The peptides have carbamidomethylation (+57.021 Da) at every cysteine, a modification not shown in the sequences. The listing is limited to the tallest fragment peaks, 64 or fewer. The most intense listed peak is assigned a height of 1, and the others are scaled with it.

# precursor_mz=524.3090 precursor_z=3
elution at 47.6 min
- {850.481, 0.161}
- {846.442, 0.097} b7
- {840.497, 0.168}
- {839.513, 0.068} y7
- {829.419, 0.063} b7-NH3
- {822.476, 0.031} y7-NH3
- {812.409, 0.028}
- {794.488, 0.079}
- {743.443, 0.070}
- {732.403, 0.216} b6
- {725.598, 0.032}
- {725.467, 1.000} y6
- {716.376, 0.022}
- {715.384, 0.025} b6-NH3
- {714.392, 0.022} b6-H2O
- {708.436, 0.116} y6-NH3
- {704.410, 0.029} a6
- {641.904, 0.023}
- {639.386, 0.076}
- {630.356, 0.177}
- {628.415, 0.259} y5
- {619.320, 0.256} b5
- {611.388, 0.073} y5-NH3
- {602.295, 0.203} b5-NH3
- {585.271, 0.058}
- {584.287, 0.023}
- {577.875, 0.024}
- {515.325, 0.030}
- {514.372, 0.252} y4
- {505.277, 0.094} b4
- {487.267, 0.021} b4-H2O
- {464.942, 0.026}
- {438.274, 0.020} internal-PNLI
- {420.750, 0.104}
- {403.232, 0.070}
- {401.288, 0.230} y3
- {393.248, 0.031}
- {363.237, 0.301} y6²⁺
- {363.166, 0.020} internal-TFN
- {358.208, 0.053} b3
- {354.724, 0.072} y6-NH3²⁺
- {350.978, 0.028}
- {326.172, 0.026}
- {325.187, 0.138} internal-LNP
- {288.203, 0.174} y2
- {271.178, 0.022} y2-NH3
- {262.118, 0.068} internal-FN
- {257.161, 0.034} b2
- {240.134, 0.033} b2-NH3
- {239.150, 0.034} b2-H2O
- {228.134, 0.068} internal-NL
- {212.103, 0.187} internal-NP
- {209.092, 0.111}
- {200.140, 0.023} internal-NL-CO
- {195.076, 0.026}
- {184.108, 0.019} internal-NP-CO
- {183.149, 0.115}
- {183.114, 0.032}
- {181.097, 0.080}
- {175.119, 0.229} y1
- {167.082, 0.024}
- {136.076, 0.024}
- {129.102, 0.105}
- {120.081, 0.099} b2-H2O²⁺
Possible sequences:
1. KQTFNLNPNLILR 99%
Elemental formula: C71H119N21O19
Theoretical neutral mass: 1569.8991 Da
Intensity explained: 72%
Cleavages seen: 11 of 12
From protein: Zinc finger protein 621 (ZNF621, Q6ZSS3)
Protein positions: 133-145
Neutral mass: 1569.905 Da

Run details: The origin of the sample is Homo sapiens. Which fragmentation method? HCD.